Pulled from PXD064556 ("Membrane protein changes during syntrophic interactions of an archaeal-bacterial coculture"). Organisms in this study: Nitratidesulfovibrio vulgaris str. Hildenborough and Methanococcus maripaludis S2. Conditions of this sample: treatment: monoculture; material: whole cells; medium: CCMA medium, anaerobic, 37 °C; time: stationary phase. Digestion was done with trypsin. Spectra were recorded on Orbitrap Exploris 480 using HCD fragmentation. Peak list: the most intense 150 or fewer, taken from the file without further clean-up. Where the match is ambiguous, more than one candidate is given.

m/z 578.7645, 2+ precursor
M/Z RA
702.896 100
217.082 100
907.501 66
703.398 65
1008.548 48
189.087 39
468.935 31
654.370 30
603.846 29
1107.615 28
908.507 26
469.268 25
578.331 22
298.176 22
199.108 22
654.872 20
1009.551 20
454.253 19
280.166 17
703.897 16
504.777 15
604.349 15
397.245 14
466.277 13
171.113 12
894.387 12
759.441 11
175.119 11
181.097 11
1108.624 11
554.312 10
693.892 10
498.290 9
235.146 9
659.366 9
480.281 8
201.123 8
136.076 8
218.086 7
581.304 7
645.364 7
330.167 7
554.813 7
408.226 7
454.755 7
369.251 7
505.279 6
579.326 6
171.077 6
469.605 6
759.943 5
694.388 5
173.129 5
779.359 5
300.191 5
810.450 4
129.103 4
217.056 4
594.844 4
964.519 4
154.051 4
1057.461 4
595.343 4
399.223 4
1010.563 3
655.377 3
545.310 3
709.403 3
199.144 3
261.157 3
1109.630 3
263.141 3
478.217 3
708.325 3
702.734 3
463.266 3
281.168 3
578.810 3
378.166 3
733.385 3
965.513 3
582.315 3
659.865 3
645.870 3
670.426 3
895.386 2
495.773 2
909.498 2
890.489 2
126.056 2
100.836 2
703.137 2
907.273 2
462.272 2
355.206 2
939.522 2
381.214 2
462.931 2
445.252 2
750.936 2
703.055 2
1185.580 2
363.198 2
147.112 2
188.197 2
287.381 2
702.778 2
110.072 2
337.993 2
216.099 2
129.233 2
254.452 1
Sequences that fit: {"VYDAMVDTDK": 0.90}
Modifications: none; Molecular formula: C49H77N11O19S; Theoretical neutral mass: 1155.5118 Da; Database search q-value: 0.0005; Protein's organism: Methanococcus maripaludis
Assignments: {"147.112": "y_1", "478.217": "y_4", "708.325": "y_6", "779.359": "y_7", "894.387": "y_8", "1057.461": "y_9", "263.141": "b_2", "378.166": "b_3", "129.103": "y_1-H2O", "235.146": "a_2", "136.076": "Imm-Y", "895.386": "y_8 13C"}
Probably mixed in: SEIPTVVTPTKDYKR/3 at m/z 578.65, with y_1 175.119, b_2 217.082, b_3 330.167, y_3 466.277, y_4 581.304, y_5 709.403, y_6 810.450, y_7 907.501, y_8 1008.548, y_9 1107.615